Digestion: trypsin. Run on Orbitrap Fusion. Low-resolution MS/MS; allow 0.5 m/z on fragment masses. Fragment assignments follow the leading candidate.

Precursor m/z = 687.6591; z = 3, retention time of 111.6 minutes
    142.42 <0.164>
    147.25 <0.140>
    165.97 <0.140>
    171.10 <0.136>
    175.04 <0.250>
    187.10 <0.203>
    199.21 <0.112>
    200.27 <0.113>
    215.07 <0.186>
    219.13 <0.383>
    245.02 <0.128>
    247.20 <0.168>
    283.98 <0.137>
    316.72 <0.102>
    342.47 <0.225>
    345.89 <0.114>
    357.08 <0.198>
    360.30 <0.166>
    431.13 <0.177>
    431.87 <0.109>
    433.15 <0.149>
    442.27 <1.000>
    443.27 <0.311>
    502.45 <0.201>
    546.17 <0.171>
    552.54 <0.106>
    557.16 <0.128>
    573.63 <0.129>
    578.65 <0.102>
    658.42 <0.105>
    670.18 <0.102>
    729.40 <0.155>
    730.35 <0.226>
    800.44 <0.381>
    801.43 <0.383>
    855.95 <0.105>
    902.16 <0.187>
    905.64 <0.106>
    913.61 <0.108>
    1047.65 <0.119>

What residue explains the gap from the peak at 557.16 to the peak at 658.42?
A difference of 101.26 is observed; it matches threonine (T), residue mass 101.05.

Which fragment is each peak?
175.04 [y1 +R], 442.27 [y4 +PAV], 557.16 [y5 +D], 658.42 [y6 +T], 729.40 [y7 +A], 800.44 [y8 +A], 247.20 [b2 +DM], 360.30 [b3 +L], 546.17 [b5 +DA], 801.43 [b16-H2O(2+)], 219.13 [a2], 443.27 [y4 iso1]

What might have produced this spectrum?
DMLDAVADAMEVAATDPAVR - 0.99

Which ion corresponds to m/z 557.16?
The annotation at m/z 557.16 is y5, which stands for the last 5 residues (DPAVR), charge 1+.

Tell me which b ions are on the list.
b2, b3 and b5.

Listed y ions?
y1, y4, y5, y6, y7 and y8.

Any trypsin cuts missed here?
No.